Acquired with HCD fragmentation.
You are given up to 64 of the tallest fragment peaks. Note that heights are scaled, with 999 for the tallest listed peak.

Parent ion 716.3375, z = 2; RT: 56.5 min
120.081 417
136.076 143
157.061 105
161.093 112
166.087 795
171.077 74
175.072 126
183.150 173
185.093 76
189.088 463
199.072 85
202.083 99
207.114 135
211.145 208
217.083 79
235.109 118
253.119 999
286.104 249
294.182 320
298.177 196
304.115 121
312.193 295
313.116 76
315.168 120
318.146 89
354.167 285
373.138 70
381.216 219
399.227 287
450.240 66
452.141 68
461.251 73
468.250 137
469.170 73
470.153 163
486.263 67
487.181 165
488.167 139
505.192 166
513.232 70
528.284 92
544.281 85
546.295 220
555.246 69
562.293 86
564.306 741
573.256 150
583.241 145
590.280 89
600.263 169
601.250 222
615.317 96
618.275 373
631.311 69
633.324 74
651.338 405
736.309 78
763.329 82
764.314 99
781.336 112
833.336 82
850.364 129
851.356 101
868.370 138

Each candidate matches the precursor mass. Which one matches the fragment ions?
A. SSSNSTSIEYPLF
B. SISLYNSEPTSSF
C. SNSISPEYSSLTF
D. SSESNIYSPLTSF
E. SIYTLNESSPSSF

D, sequence SSESNIYSPLTSF.

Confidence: 99%
Ions assigned:
| m/z | ion |
|---|---|
| 120.081 | immonium F |
| 136.076 | immonium Y |
| 157.061 | b2-H2O |
| 161.093 | internal-TS-CO |
| 166.087 | y1 |
| 171.077 | internal-TS-H2O |
| 175.072 | b2 |
| 183.150 | internal-PL-CO |
| 185.093 | internal-SP |
| 189.088 | internal-TS |
| 199.072 | internal-SE-H2O |
| 202.083 | internal-SN |
| 211.145 | internal-PL |
| 217.083 | internal-SE |
| 235.109 | y2-H2O |
| 253.119 | y2 |
| 286.104 | b3-H2O |
| 294.182 | internal-PLT-H2O |
| 298.177 | internal-SPL |
| 304.115 | b3 |
| 312.193 | internal-PLT |
| 315.168 | internal-SNI |
| 354.167 | y3 |
| 373.138 | b4-H2O |
| 399.227 | internal-SPLT |
| 487.181 | b5-H2O |
| 488.167 | b5-NH3 |
| 505.192 | b5 |
| 546.295 | y5-H2O |
| 564.306 | y5 |
| 590.280 | a6 |
| 600.263 | b6-H2O |
| 601.250 | b6-NH3 |
| 618.275 | b6 |
| 633.324 | y6-H2O |
| 651.338 | y6 |
| 763.329 | b7-H2O |
| 764.314 | b7-NH3 |
| 781.336 | b7 |
| 850.364 | b8-H2O |
| 868.370 | b8 |